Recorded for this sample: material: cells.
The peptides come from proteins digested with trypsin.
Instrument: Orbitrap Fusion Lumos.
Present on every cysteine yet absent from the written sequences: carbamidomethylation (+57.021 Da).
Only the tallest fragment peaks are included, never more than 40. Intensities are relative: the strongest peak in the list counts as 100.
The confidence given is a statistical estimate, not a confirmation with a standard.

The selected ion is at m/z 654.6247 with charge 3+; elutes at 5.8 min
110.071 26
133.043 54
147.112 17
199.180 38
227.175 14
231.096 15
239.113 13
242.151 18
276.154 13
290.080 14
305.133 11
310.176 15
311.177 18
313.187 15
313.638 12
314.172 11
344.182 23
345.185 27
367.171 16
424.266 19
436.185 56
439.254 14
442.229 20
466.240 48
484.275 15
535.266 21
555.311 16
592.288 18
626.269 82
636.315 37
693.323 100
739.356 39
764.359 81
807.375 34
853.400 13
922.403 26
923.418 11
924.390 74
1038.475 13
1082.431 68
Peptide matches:
1. HTQVCINGQCAGSICEK (very strong)
Modified residues: only the fixed ones; Molecular formula: C77H128N26O28S3; Calculated monoisotopic mass: 1960.8554 Da; Mass error: -1.6 ppm; Backbone bonds with an ion: 12 of 16; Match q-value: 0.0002; Neutral mass: 1960.852 Da; Residues whose order the peaks leave open: H1-T2, G8-Q9, G12-I14
Peak identities:
y1 147.112
y2 276.154
y3 436.185
y6 693.323
y7 764.359
y8 924.390
b2 239.113
b3 367.171
b4 466.240
b5 626.269
b5 2+ 313.638
b6 739.356
b7 853.400
b9 1038.475
internal CE 290.080
imm. H 110.071
imm. C(cam) 133.043